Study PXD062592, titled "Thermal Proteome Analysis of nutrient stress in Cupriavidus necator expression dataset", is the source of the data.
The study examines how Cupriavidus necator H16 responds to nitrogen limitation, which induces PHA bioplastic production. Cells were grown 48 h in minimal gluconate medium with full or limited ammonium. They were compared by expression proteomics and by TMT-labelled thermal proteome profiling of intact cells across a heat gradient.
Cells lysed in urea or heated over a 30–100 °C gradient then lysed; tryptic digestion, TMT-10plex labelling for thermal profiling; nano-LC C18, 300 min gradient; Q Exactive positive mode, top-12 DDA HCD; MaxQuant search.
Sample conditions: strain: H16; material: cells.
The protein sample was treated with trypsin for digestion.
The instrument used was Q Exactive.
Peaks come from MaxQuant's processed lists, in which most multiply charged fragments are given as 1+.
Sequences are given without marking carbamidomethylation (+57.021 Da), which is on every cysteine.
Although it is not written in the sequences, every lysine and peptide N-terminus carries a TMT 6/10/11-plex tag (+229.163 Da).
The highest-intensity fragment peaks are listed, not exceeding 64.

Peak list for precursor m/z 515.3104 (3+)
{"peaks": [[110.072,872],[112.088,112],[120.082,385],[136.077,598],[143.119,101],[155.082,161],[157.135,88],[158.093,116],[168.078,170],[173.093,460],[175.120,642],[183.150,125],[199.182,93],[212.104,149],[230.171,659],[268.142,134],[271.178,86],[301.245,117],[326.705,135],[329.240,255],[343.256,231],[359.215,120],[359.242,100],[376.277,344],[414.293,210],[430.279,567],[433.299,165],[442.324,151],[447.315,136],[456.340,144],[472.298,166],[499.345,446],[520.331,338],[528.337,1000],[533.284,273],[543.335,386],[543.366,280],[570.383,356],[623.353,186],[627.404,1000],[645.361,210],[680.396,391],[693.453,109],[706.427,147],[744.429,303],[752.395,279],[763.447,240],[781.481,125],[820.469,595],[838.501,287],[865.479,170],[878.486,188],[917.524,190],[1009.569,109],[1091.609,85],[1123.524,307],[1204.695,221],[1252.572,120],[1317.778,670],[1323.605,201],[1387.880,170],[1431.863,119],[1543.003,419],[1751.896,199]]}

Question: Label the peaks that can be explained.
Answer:
175.12  y1 +R
359.24  y3 +AI
430.28  y4 +A
543.37  y5 +I
706.43  y6 +Y
763.45  y7 +G
820.47  y8 +G
917.52  y9 +P
329.24  b1 +V
442.32  b2 +I
499.35  b3 +G
570.38  b4 +A
627.40  b5 +G
781.48  b7 +PG
838.50  b8 +G
158.09  y1-NH3
271.18  y2-NH3
301.25  a1
212.10  int GPG
112.09  immonium R-NH3
136.08  immonium Y
230.17  tag ion

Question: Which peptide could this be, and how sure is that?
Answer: VIGAGPGGYIAAIR [secure, 99%]

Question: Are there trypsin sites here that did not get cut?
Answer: There are none.

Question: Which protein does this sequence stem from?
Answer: Dihydrolipoyl dehydrogenase (odhL, P52992), residues 9 to 22.